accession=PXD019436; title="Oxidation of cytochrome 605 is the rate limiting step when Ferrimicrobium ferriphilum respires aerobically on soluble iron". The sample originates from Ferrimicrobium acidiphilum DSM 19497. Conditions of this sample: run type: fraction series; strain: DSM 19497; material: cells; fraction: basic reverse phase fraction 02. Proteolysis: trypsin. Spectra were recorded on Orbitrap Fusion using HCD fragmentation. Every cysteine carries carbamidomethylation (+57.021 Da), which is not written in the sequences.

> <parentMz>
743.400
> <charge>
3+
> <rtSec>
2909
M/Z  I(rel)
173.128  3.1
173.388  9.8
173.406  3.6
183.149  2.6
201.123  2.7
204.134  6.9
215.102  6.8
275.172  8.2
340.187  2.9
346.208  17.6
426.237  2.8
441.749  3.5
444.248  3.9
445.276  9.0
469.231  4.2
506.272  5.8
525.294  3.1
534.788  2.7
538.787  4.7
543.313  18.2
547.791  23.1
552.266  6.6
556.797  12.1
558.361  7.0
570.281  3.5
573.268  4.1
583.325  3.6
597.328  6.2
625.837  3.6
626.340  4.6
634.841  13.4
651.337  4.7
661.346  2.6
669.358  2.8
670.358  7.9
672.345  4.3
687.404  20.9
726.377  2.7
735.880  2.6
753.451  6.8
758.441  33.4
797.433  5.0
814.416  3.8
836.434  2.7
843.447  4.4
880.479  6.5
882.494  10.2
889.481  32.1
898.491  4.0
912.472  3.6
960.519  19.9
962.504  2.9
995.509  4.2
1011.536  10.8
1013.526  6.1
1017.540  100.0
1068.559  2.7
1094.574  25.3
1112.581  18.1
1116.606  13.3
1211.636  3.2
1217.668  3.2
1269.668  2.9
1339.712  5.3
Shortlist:
1. VDTKVPIEETVGAMAELVAAGK	99%
Modifications: none
Chemical formula: C97H166N24O33S
Matched intensity: 82%
Species: Ferrimicrobium acidiphilum
Residues the ladder does not order: V1-D2, T3-K4, P6-I7, G21-K22
Peak labels: 173.128 (internal-TV-CO); 201.123 (internal-TV); 204.134 (y2); 215.102 (b2); 275.172 (y3); 340.187 (internal-PIE); 346.208 (y4); 426.237 (b4-H2O); 441.749 (b8++); 444.248 (b4); 445.276 (y5); 469.231 (internal-PIEE); 506.272 (b9++); 543.313 (b5); 547.791 (b10-H2O++); 556.797 (b10++); 558.361 (y6); 570.281 (internal-PIEET); 597.328 (b11-H2O++); 625.837 (b12-H2O++); 626.340 (b12-H2O++ 13C); 634.841 (b12++); 670.358 (b13++); 687.404 (y7); 735.880 (b14++); 753.451 (b7); 758.441 (y8); 843.447 (y17++); 882.494 (b8); 889.481 (y9); 960.519 (y10); 1011.536 (b9); 1017.540 (y11); 1094.574 (b10-H2O); 1112.581 (b10); 1116.606 (y12); 1339.712 (b13)